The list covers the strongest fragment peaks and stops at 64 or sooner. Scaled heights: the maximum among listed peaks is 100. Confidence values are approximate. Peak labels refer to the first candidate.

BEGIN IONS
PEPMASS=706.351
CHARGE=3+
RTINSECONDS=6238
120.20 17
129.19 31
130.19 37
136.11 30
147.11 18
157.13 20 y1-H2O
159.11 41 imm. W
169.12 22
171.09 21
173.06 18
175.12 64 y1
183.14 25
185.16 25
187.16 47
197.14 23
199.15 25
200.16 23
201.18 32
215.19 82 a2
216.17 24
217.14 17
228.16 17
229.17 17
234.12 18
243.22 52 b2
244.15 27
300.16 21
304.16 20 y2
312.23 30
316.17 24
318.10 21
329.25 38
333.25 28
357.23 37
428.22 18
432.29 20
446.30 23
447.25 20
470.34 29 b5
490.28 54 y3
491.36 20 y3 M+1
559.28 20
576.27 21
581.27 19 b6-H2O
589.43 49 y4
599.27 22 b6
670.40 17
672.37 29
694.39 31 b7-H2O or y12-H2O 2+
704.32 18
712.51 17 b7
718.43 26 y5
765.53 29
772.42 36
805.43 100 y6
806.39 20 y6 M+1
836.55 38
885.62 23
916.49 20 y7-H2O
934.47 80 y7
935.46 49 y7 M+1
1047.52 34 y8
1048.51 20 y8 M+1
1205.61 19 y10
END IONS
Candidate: ELIGGELAESALESEVWER [confident, 99%]
Molecular formula: C92H145N23O34
Monoisotopic mass: 2116.0324 Da
Bond coverage: 13 of 18
Organism: Mycolicibacterium smegmatis
Observed mass: 2116.031 Da
Residues the ladder does not order: E1-L2, I3-G5, A8-E9, S10-A11

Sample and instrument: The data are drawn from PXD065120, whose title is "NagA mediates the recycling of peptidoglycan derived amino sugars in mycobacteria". Source organism: Mycolicibacterium smegmatis. Sample conditions: material: whole cells; medium: Middlebrook 7H9; time: mid-exponential phase (OD600 0.8); genotype: nagA deletion mutant. Enzyme: trypsin. Instrument for these spectra: Orbitrap Fusion. Fragment masses are of low resolution, good to about 0.5 m/z.